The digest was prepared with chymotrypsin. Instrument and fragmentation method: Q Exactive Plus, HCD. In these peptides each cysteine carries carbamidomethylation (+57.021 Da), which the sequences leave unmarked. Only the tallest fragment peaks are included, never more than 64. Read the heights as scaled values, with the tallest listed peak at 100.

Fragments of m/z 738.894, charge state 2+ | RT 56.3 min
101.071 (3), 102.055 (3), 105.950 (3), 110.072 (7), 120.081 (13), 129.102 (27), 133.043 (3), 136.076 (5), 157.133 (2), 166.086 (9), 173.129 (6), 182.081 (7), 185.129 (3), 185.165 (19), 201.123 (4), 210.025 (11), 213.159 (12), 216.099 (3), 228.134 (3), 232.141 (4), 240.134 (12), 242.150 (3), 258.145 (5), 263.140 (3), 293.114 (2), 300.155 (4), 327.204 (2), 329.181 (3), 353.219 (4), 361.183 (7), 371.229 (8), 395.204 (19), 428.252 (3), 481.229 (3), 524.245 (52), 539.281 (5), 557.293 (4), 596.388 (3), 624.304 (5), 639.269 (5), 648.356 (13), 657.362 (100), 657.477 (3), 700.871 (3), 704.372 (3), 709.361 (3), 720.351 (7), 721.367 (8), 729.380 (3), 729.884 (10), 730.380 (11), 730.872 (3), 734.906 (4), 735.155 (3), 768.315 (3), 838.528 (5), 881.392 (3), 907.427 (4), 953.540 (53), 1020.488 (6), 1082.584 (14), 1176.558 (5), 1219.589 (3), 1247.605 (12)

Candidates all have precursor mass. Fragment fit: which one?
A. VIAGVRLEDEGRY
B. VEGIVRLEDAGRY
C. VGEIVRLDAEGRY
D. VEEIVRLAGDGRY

Option A, VIAGVRLEDEGRY. Totals of matched b and y ions: 11 for A, 4 for B, 6 for C and 4 for D.

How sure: 0.99
Peak assignments:
b9	953.540
y4	524.245
y3	395.204
a2	185.165
b10	1082.584
b12++	648.356
y11-NH3	1247.605
b2	213.159
p-NH3++	730.380
p-H2O++	729.884
y1	182.081
y5	639.269
y10-NH3	1176.558
immonium Y	136.076
y11-NH3++	624.304
internal IA	185.129
y7	881.392
y6	768.315
internal IAG	242.150
immonium E	102.055
b6	596.388
internal AGV	228.134
internal IA-CO	157.133